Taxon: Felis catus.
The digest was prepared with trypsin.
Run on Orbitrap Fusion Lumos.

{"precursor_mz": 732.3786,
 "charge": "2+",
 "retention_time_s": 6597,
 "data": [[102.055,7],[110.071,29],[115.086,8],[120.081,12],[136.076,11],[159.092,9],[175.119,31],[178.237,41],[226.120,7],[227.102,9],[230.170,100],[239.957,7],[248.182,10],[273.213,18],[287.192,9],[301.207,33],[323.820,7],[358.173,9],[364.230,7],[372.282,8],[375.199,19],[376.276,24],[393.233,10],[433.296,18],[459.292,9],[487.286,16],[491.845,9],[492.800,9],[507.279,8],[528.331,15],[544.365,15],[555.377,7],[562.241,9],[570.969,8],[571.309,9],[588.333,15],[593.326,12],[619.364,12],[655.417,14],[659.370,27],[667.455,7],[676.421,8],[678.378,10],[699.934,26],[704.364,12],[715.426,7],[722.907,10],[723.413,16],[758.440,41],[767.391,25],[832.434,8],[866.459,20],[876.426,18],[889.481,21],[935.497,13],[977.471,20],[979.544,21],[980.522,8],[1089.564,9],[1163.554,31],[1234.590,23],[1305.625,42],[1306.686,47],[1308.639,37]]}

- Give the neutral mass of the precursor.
  It comes to 1462.743 Da, via (m/z − 1.00728) × 2.

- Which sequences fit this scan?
  (tmt)-AWTAVMAEAER
Confidence: near certain

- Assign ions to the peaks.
  y1 175.119; y3 375.199; y8 876.426; y9 977.471; y10 1163.554; b1 301.207; b2 487.286; b3 588.333; b4 659.370; b5 758.440; b6 889.481; b8 1089.564; y3-NH3 358.173; a1 273.213; a2 459.292; immonium E 102.055; immonium W 159.092; whole tag 230.170

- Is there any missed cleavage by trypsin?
  Zero missed sites.

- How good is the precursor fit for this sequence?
  That is an error of -1.0 ppm, since the calculated m/z is 732.3793.

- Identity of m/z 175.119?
  The peak at m/z 175.119 belongs to y1, i.e. the last residue (R), charge 1+.